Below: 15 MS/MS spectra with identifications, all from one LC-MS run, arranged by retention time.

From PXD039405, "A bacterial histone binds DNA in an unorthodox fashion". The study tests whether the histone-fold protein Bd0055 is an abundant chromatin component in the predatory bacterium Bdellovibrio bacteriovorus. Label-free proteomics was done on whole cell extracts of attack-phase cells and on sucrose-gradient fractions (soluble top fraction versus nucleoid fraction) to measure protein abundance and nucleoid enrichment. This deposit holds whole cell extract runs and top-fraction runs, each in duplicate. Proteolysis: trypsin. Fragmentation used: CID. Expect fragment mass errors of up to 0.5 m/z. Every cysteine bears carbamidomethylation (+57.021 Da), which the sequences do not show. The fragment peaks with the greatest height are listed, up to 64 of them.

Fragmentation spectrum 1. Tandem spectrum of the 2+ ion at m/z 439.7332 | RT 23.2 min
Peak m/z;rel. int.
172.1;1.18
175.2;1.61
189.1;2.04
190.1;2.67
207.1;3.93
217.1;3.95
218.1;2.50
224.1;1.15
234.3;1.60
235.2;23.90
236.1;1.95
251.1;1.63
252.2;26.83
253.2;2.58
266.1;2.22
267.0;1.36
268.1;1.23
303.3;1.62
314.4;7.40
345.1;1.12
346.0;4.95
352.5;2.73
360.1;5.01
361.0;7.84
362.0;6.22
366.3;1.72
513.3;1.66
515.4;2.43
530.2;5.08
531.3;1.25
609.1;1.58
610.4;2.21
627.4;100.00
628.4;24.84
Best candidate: NHPNIQR 98%
Interpreted peaks:
| m/z | ion |
|---|---|
| 235.2 | b2-NH3 |
| 252.2 | b2 |
| 314.4 | y5++ |
| 530.2 | y4 |
| 531.3 | y4 isotope |
| 610.4 | y5-NH3 |
| 627.4 | y5 |
| 628.4 | y5 isotope |

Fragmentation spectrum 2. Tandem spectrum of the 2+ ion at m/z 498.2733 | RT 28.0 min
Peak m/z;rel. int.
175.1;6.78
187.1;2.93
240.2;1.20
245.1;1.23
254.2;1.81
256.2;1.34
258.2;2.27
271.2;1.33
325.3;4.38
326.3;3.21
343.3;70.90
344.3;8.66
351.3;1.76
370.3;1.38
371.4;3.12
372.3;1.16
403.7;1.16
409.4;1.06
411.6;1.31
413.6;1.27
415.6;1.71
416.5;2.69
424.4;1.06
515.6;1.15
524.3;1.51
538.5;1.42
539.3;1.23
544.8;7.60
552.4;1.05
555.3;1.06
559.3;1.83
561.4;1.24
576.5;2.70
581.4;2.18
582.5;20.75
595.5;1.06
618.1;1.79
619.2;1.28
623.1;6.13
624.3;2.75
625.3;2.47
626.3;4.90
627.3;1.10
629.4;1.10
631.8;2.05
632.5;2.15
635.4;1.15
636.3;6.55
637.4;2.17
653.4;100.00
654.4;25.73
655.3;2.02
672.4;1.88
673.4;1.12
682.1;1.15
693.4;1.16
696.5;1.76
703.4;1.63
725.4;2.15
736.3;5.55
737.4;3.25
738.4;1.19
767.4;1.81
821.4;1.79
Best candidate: NRVPADPAR 98%
Interpreted peaks:
| m/z | ion |
|---|---|
| 175.1 | y1 |
| 343.3 | y3 |
| 626.3 | y6 |
| 627.3 | y6 isotope |
| 636.3 | b6-NH3 |
| 637.4 | b6-NH3 isotope |
| 653.4 | b6 |
| 654.4 | b6 isotope |
| 725.4 | y7 |

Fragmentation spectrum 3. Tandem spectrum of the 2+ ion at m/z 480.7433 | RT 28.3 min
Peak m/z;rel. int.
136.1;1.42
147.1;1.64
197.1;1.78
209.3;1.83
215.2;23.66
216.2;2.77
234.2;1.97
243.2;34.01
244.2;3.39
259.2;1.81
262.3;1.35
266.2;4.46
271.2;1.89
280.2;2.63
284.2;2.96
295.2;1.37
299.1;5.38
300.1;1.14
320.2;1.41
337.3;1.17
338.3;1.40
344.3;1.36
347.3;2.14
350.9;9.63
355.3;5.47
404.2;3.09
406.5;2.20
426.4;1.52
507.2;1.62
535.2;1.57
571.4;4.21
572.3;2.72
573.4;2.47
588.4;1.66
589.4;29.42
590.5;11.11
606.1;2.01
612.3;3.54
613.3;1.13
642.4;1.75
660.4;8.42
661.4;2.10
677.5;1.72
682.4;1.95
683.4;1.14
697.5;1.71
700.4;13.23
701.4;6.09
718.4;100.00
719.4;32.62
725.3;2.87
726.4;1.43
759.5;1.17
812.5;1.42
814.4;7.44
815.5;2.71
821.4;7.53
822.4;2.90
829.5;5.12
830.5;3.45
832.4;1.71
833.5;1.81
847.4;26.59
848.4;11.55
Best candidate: IEEYAAHK 99%
Interpreted peaks:
| m/z | ion |
|---|---|
| 215.2 | a2 |
| 243.2 | b2 |
| 266.2 | y2-H2O |
| 284.2 | y2 |
| 350.9 | y6-H2O++ |
| 355.3 | y3 |
| 571.4 | y5-H2O |
| 589.4 | y5 |
| 590.5 | y5 isotope |
| 700.4 | y6-H2O |
| 718.4 | y6 |
| 719.4 | y6 isotope |
| 814.4 | b7 |
| 815.5 | b7 isotope |
| 829.5 | y7-H2O |
| 847.4 | y7 |
| 848.4 | y7 isotope |

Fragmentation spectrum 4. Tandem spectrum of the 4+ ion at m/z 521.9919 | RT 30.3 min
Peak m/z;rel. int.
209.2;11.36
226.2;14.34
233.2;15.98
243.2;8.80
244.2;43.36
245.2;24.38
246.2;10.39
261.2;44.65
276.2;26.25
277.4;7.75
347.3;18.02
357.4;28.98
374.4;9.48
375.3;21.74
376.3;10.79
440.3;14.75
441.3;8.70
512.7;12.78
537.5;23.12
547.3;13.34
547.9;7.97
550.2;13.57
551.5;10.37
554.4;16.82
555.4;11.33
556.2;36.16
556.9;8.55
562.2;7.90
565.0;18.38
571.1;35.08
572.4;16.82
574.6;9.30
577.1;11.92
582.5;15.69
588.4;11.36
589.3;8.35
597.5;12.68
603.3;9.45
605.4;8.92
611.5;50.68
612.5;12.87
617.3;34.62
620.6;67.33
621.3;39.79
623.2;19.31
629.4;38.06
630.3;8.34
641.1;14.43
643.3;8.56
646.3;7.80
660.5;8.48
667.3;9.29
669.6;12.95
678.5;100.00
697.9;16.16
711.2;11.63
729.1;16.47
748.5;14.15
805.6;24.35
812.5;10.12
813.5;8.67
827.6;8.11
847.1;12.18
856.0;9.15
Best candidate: AEQSHREGESEDTGNTPIK 98%
Interpreted peaks:
| m/z | ion |
|---|---|
| 243.2 | y2-NH3 |
| 277.4 | b5++ |
| 357.4 | y3 |
| 440.3 | y4-H2O |
| 512.7 | b9++ |
| 556.2 | b10++ |
| 620.6 | b11++ |
| 629.4 | y6 |
| 630.3 | y6 isotope |
| 678.5 | b12++ |
| 729.1 | b13++ |

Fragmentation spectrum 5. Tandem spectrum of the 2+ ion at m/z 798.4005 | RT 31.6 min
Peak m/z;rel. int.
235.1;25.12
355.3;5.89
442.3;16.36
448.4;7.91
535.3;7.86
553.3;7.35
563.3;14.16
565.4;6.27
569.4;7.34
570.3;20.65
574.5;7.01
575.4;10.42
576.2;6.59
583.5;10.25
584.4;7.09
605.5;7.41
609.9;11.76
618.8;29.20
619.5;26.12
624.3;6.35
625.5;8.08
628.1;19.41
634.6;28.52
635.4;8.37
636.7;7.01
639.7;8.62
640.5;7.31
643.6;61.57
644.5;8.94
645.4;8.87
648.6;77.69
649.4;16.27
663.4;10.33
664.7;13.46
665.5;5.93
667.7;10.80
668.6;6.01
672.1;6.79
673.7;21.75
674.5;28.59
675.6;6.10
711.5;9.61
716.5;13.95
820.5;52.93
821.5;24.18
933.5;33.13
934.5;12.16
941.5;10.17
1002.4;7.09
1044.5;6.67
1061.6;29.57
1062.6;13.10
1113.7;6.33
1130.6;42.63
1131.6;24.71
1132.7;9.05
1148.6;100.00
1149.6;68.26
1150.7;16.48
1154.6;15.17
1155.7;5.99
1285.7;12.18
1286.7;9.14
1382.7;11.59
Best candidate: VNPHSQLSYQSHAK 95%
Interpreted peaks:
| m/z | ion |
|---|---|
| 355.3 | y3 |
| 442.3 | y4 |
| 448.4 | b4 |
| 535.3 | b5 |
| 553.3 | y5-NH3 |
| 570.3 | y5 |
| 635.4 | a6 |
| 643.6 | y11++ |
| 663.4 | b6 |
| 820.5 | y7 |
| 821.5 | y7 isotope |
| 933.5 | y8 |
| 934.5 | y8 isotope |
| 1044.5 | y9-NH3 |
| 1061.6 | y9 |
| 1062.6 | y9 isotope |
| 1130.6 | y10-H2O |
| 1148.6 | y10 |
| 1149.6 | y10 isotope |
| 1154.6 | b10 |
| 1155.7 | b10 isotope |
| 1285.7 | y11 |
| 1286.7 | y11 isotope |
| 1382.7 | y12 |

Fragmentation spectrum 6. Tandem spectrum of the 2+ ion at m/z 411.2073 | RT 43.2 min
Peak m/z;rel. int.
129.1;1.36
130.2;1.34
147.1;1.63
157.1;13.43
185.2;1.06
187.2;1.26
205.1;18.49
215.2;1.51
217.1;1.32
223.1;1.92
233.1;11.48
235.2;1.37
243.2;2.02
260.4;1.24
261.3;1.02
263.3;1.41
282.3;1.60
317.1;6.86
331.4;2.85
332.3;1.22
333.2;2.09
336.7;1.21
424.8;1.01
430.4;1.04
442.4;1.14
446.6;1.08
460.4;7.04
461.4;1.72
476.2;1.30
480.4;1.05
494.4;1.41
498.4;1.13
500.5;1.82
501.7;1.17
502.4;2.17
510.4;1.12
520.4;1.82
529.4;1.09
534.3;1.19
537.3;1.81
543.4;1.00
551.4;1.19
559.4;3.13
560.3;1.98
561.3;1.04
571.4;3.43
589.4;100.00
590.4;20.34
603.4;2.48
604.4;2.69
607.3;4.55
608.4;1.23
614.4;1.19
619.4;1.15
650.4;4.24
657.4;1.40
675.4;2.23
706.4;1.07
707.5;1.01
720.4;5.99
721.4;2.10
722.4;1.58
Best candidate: TMEEALK 99%
Interpreted peaks:
| m/z | ion |
|---|---|
| 205.1 | a2 |
| 233.1 | b2 |
| 243.2 | y2-NH3 |
| 331.4 | y3 |
| 460.4 | y4 |
| 461.4 | y4 isotope |
| 571.4 | y5-H2O |
| 589.4 | y5 |
| 590.4 | y5 isotope |
| 675.4 | b6 |
| 720.4 | y6 |
| 721.4 | y6 isotope |

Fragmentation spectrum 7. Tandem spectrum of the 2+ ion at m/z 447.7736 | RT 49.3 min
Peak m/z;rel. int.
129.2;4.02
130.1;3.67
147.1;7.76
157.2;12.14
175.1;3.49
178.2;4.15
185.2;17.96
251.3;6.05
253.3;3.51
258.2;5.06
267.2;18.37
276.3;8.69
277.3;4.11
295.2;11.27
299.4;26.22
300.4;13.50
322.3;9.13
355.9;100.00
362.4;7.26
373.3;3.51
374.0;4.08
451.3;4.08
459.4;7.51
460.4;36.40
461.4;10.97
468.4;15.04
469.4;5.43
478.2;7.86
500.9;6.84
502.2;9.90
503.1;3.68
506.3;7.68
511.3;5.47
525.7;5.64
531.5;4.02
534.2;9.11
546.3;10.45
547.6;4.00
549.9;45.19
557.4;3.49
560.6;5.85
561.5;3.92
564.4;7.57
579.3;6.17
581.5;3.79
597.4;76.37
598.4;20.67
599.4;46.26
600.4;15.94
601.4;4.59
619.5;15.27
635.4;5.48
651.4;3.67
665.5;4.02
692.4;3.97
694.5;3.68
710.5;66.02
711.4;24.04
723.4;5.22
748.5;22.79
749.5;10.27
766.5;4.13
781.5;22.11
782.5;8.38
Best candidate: LALHALEK 99%
Interpreted peaks:
| m/z | ion |
|---|---|
| 129.2 | y1-H2O |
| 147.1 | y1 |
| 157.2 | a2 |
| 185.2 | b2 |
| 258.2 | y2-H2O |
| 276.3 | y2 |
| 299.4 | y5++ |
| 355.9 | y6++ |
| 460.4 | y4 |
| 461.4 | y4 isotope |
| 506.3 | b5 |
| 579.3 | y5-H2O |
| 597.4 | y5 |
| 598.4 | y5 isotope |
| 619.5 | b6 |
| 692.4 | y6-H2O |
| 710.5 | y6 |
| 711.4 | y6 isotope |
| 748.5 | b7 |
| 749.5 | b7 isotope |
| 781.5 | y7 |
| 782.5 | y7 isotope |

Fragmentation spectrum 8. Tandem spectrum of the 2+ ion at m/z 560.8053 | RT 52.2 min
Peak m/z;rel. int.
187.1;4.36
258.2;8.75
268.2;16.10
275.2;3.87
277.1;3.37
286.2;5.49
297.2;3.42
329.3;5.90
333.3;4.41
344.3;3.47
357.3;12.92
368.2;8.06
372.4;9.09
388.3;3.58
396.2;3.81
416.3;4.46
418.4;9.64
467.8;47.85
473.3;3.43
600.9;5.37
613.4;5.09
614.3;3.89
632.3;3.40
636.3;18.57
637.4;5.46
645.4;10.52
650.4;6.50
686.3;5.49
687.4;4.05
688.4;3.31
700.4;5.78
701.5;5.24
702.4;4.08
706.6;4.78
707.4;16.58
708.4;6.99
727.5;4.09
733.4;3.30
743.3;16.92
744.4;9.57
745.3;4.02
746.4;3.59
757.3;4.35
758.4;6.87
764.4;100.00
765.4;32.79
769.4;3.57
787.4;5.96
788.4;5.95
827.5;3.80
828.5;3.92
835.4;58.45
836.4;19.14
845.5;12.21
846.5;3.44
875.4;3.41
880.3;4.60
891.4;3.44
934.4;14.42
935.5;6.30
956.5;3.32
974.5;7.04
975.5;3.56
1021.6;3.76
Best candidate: VSVAGAM[Oxidation]TLQK 99%
Interpreted peaks:
| m/z | ion |
|---|---|
| 187.1 | b2 |
| 258.2 | a3 or y2-NH3 |
| 268.2 | b3-H2O |
| 275.2 | y2 |
| 286.2 | b3 |
| 329.3 | a4 |
| 357.3 | b4 |
| 388.3 | y3 |
| 396.2 | b5-H2O |
| 418.4 | y8++ |
| 467.8 | y9++ |
| 632.3 | b7 |
| 636.3 | y5 |
| 637.4 | y5 isotope |
| 707.4 | y6 |
| 708.4 | y6 isotope |
| 733.4 | b8 |
| 764.4 | y7 |
| 765.4 | y7 isotope |
| 828.5 | b9-H2O |
| 835.4 | y8 |
| 836.4 | y8 isotope |
| 846.5 | b9 |
| 934.4 | y9 |
| 935.5 | y9 isotope |
| 956.5 | b10-H2O |
| 974.5 | b10 |
| 975.5 | b10 isotope |
| 1021.6 | y10 |

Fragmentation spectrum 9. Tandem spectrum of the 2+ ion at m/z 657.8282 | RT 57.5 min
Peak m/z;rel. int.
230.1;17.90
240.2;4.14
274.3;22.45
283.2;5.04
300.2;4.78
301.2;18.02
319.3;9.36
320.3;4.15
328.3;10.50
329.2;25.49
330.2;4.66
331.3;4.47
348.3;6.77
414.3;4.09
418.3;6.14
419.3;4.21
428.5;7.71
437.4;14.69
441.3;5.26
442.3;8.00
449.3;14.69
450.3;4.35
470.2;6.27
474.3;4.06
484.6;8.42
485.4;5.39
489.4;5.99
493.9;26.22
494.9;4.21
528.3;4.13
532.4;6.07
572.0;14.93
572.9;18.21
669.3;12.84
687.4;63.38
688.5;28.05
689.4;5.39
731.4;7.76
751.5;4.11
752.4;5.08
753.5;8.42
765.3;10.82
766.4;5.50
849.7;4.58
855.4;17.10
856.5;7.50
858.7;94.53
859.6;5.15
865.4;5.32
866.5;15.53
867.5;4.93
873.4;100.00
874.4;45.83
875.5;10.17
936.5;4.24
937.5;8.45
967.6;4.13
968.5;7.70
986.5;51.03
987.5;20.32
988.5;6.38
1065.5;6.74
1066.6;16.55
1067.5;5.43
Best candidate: DGGVIWHTTGSGK 99%
Interpreted peaks:
| m/z | ion |
|---|---|
| 230.1 | b3 |
| 301.2 | a4 |
| 329.2 | b4 |
| 348.3 | y4 |
| 414.3 | a5 |
| 437.4 | y8++ |
| 442.3 | b5 |
| 449.3 | y5 |
| 450.3 | y5 isotope |
| 493.9 | y9++ |
| 532.4 | y6-H2O |
| 572.0 | y11++ |
| 669.3 | y7-H2O |
| 687.4 | y7 |
| 688.5 | y7 isotope |
| 765.3 | b7 |
| 766.4 | b7 isotope |
| 855.4 | y8-H2O |
| 866.5 | b8 |
| 867.5 | b8 isotope |
| 873.4 | y8 |
| 874.4 | y8 isotope |
| 967.6 | b9 |
| 968.5 | y9-H2O |
| 986.5 | y9 |
| 987.5 | y9 isotope |

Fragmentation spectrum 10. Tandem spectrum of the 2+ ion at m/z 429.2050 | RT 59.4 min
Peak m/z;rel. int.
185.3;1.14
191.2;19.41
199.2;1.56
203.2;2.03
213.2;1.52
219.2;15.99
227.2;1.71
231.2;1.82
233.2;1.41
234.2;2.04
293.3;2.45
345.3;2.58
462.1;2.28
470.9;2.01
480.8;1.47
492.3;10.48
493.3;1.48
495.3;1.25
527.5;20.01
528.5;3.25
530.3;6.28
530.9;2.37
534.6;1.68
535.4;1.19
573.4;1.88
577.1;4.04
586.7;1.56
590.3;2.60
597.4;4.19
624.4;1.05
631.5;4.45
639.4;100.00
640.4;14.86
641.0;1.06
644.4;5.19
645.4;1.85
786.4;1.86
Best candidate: AFFEESK 99%
Interpreted peaks:
| m/z | ion |
|---|---|
| 191.2 | a2 |
| 219.2 | b2 |
| 234.2 | y2 |
| 345.3 | y3-H2O |
| 492.3 | y4 |
| 493.3 | y4 isotope |
| 495.3 | b4 |
| 624.4 | b5 |
| 639.4 | y5 |
| 640.4 | y5 isotope |

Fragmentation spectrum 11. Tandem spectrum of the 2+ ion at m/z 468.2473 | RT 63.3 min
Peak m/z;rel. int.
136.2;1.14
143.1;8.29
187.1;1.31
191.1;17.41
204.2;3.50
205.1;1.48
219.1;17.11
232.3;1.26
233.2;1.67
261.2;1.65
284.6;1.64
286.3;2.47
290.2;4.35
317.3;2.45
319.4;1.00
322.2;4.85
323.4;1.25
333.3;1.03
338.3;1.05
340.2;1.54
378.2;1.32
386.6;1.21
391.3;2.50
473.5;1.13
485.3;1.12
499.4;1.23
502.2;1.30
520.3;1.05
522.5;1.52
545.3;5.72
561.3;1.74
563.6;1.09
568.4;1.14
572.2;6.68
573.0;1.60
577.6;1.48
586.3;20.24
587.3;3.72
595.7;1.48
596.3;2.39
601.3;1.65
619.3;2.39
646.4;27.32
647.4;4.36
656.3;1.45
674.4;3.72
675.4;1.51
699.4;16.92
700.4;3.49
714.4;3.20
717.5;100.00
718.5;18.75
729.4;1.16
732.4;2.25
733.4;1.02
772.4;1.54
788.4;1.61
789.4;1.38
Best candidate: SMATEVIGK 99%
Interpreted peaks:
| m/z | ion |
|---|---|
| 191.1 | a2 |
| 204.2 | y2 |
| 219.1 | b2 |
| 290.2 | b3 |
| 317.3 | y3 |
| 391.3 | b4 |
| 545.3 | y5 |
| 619.3 | b6 |
| 646.4 | y6 |
| 647.4 | y6 isotope |
| 699.4 | y7-H2O |
| 714.4 | b7-H2O |
| 717.5 | y7 |
| 718.5 | y7 isotope |
| 732.4 | b7 |
| 733.4 | b7 isotope |

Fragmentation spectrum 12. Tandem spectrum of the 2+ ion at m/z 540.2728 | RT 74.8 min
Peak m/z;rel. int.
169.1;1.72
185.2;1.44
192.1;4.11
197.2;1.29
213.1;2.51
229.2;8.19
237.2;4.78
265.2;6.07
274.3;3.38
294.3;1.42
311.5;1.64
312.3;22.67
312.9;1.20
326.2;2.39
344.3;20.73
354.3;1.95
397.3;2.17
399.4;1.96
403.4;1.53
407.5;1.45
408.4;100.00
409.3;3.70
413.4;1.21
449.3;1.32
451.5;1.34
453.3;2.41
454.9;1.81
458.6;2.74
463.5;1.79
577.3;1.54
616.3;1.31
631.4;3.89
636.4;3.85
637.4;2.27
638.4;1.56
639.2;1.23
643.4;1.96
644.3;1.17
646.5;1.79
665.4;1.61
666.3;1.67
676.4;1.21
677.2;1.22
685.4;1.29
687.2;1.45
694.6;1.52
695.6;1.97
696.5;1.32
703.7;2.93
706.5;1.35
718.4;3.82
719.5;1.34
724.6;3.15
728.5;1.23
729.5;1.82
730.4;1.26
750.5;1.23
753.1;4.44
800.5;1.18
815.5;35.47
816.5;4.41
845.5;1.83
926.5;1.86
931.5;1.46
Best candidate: YTPSLDEVR 98%
Interpreted peaks:
| m/z | ion |
|---|---|
| 237.2 | a2 |
| 265.2 | b2 |
| 274.3 | y2 |
| 344.3 | b3-H2O |
| 408.4 | y7++ |
| 631.4 | y5 |
| 718.4 | y6 |
| 719.5 | y6 isotope |
| 815.5 | y7 |
| 816.5 | y7 isotope |

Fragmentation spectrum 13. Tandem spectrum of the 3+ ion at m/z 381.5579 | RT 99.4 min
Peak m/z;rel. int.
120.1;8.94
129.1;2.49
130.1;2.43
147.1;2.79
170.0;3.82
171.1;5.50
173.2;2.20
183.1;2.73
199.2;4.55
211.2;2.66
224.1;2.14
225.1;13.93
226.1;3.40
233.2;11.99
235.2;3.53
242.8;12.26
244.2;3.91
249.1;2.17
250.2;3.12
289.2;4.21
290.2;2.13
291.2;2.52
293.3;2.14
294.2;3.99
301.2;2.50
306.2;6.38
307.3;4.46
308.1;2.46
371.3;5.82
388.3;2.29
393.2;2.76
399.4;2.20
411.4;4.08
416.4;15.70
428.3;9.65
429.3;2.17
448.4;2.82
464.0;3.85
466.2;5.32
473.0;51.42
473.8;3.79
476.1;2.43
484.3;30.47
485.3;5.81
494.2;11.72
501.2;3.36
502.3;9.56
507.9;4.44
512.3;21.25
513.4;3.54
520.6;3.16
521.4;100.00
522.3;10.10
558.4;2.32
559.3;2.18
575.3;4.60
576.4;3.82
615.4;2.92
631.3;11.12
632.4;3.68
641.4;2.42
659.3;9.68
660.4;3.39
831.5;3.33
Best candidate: TPLSIFLSHK 99%
Interpreted peaks:
| m/z | ion |
|---|---|
| 120.1 | immonium F |
| 147.1 | y1 |
| 199.2 | b2 |
| 242.8 | y4++ |
| 399.4 | b4 |
| 416.4 | y7++ |
| 473.0 | y8++ |
| 484.3 | y4 |
| 485.3 | y4 isotope |
| 494.2 | b5-H2O |
| 512.3 | b5 |
| 513.4 | b5 isotope |
| 521.4 | y9++ |
| 631.3 | y5 |
| 632.4 | y5 isotope |
| 659.3 | b6 |
| 660.4 | b6 isotope |
| 831.5 | y7 |

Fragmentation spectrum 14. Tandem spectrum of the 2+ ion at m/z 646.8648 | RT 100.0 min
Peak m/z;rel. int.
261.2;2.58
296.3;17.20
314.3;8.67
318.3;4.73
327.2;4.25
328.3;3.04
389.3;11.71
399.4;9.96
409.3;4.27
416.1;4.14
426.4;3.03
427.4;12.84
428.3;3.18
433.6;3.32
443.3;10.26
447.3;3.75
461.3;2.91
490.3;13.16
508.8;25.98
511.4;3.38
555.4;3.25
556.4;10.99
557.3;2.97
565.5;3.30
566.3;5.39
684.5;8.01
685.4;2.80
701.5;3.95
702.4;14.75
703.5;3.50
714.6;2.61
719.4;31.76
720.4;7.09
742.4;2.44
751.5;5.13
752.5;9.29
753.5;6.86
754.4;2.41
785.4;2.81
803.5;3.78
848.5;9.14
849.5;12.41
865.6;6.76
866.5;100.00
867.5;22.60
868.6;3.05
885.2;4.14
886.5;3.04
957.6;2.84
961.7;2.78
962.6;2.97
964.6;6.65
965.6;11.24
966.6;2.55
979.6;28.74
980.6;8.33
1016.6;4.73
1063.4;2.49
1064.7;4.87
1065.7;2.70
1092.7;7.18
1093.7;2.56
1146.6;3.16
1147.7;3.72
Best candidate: LSIIFQTTAGNK 99%
Interpreted peaks:
| m/z | ion |
|---|---|
| 261.2 | y2 |
| 296.3 | b3-H2O |
| 314.3 | b3 |
| 318.3 | y3 |
| 389.3 | y4 |
| 399.4 | a4 |
| 409.3 | b4-H2O |
| 427.4 | b4 |
| 428.3 | b4 isotope |
| 490.3 | y5 |
| 556.4 | b5-H2O |
| 557.3 | b5-H2O isotope |
| 684.5 | b6-H2O |
| 701.5 | y7-H2O |
| 702.4 | b6 or y7-NH3 |
| 719.4 | y7 |
| 720.4 | y7 isotope |
| 803.5 | b7 |
| 848.5 | y8-H2O |
| 849.5 | y8-NH3 |
| 866.5 | y8 |
| 867.5 | y8 isotope |
| 886.5 | b8-H2O |
| 957.6 | b9-H2O |
| 961.7 | y9-H2O |
| 962.6 | y9-NH3 |
| 979.6 | y9 |
| 980.6 | y9 isotope |
| 1092.7 | y10 |
| 1093.7 | y10 isotope |
| 1146.6 | b11 |

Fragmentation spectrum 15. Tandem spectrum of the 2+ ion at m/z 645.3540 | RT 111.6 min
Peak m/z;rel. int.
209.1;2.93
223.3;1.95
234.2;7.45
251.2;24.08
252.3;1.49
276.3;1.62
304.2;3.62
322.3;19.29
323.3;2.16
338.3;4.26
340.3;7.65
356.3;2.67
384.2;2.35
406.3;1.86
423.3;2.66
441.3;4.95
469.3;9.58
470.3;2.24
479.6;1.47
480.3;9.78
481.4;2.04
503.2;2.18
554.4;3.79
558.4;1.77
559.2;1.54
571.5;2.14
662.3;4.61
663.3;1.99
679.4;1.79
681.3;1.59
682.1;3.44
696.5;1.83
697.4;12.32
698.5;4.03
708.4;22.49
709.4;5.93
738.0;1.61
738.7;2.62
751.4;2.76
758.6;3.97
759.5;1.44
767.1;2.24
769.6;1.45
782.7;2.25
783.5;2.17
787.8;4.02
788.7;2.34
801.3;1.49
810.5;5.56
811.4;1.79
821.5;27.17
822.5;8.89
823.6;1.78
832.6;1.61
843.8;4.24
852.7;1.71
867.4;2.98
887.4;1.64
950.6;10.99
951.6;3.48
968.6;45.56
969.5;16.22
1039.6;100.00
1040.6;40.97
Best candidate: IHAFIDIGFTR 99%
Interpreted peaks:
| m/z | ion |
|---|---|
| 234.2 | b2-NH3 |
| 251.2 | b2 |
| 304.2 | b3-H2O |
| 322.3 | b3 |
| 423.3 | y3 |
| 441.3 | a4 |
| 469.3 | b4 |
| 470.3 | b4 isotope |
| 480.3 | y4 |
| 481.4 | y4 isotope |
| 697.4 | b6 |
| 698.5 | b6 isotope |
| 708.4 | y6 |
| 709.4 | y6 isotope |
| 810.5 | b7 |
| 811.4 | b7 isotope |
| 821.5 | y7 |
| 822.5 | y7 isotope |
| 950.6 | y8-H2O |
| 968.6 | y8 |
| 969.5 | y8 isotope |
| 1039.6 | y9 |
| 1040.6 | y9 isotope |